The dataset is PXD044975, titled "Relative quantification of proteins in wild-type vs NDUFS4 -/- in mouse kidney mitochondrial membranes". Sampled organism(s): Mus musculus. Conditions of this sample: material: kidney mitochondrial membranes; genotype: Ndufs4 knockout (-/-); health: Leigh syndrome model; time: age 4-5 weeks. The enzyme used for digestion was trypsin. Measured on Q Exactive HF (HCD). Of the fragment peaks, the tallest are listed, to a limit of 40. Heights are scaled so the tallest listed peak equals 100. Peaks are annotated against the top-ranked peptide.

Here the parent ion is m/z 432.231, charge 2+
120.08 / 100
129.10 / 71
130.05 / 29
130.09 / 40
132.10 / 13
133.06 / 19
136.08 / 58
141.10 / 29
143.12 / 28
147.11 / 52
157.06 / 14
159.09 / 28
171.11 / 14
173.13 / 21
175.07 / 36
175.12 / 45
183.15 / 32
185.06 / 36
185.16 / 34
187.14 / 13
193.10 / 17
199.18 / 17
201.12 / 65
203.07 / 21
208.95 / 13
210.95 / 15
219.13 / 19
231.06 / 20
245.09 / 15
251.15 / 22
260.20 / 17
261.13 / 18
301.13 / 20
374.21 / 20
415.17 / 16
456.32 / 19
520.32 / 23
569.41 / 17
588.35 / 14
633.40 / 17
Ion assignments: y1 = 147.11, y2 = 260.20, y4 = 520.32, y1-18 = 129.10, y1-17 = 130.09, y4-64 = 456.32, a2 = 201.12
Sequence: DLDM(+15.99)LIK
Probability correct: 85%
Alternatives: DDLM(+15.99)LIK (prob. 10%)
These differ by one swap of neighbours.
Modifications: oxidation on M4
Formula: C37H66N8O13S
Theoretical neutral mass: 862.4470 Da
Backbone bonds with an ion: 3 of 6
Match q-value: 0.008
Observed mass: 862.447 Da